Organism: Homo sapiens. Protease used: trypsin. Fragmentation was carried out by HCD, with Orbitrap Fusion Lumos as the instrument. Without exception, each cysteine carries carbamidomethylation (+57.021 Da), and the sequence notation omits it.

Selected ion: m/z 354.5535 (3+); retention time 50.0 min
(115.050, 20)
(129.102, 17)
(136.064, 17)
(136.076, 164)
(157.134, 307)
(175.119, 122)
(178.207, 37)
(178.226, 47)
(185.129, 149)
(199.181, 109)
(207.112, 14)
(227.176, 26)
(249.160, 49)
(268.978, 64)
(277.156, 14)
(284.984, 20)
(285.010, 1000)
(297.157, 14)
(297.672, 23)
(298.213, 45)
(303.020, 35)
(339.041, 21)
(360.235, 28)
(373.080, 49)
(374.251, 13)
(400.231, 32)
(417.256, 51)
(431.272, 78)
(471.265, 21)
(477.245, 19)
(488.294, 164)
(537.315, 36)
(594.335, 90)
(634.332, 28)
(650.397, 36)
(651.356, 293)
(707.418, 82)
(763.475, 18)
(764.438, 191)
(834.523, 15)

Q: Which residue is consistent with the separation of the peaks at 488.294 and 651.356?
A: The separation is 163.062, consistent with tyrosine (Y) at residue mass 163.063.

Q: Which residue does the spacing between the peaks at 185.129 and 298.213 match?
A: Subtraction gives 113.084, which matches the residue mass of leucine or isoleucine (L/I) (113.084).

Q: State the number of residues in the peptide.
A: 8 amino acid residues.

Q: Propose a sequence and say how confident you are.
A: LAILYAK[+114.0429]R (near certain)

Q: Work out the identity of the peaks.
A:
136.08,imm. Y
157.13,a2
175.12,y1
185.13,b2
199.18,int. IL-CO
227.18,int. IL
249.16,int. LY-CO
277.16,int. LY
298.21,b3
400.23,y2-NH3
417.26,y2
471.27,y3-NH3
477.25,int. YAK[+114.0429]
488.29,y3
634.33,y4-NH3
651.36,y4
764.44,y5

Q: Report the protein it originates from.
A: Putative protein FAM10A4 (ST13P4, Q8IZP2), residues 143 to 150 (other genes whose proteins hold it: 2).